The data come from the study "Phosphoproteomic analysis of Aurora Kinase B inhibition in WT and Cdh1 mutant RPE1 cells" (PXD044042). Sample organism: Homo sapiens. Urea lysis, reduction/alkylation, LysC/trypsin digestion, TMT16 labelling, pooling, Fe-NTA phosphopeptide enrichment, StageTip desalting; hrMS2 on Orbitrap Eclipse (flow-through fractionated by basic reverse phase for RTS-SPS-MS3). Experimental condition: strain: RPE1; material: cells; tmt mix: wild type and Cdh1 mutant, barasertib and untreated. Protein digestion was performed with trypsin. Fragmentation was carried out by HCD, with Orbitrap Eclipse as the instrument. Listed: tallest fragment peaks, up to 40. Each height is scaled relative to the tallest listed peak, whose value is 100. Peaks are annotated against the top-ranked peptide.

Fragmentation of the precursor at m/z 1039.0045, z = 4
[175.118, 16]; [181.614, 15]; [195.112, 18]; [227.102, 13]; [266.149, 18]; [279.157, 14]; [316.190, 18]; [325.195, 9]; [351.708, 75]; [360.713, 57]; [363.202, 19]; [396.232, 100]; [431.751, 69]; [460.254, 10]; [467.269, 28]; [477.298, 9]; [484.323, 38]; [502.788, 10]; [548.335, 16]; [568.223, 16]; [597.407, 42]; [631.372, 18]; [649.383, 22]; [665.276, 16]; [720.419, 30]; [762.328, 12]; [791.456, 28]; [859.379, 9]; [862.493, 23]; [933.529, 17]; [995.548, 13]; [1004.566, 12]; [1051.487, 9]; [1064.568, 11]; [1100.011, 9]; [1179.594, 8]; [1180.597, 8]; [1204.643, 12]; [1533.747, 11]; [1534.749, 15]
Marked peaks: 175.118 = y1, 266.149 = internal-PPA, 363.202 = internal-PPAP, 460.254 = internal-PPAPP, 477.298 = b2, 484.323 = y4, 548.335 = b3, 568.223 = internal-PPEED, 597.407 = y5, 631.372 = b4-H2O, 649.383 = b4, 665.276 = internal-PPPEED, 720.419 = b5, 791.456 = b6, 862.493 = b7, 933.529 = b8, 995.548 = y9, 1004.566 = b9, 1064.568 = y10-H3PO4, 1179.594 = y11-H3PO4, 1180.597 = y11-H3PO4 iso1, 1204.643 = b11, 1533.747 = y14-H3PO4, 1534.749 = y14-H3PO4 iso1
Putative peptide: (tmtpro)-TAATAAAAAAEPPAPPPPPPPEEDPEQDS(ph)GPEDLPLVR
Conf.: fairly high
Mods: a TMTpro tag on the N-terminus and phosphorylation on S29
Formula: C173[13C]7H280N43[15N]2O65P
Calculated mass: 4151.9901 Da
Precursor mass error: -0.3 ppm
Intensity explained: 48%
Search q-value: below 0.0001
Source protein: Retinoblastoma-associated protein (RB1, P06400)
Protein positions: 9-46
Species: Homo sapiens
Observed mass: 4151.989 Da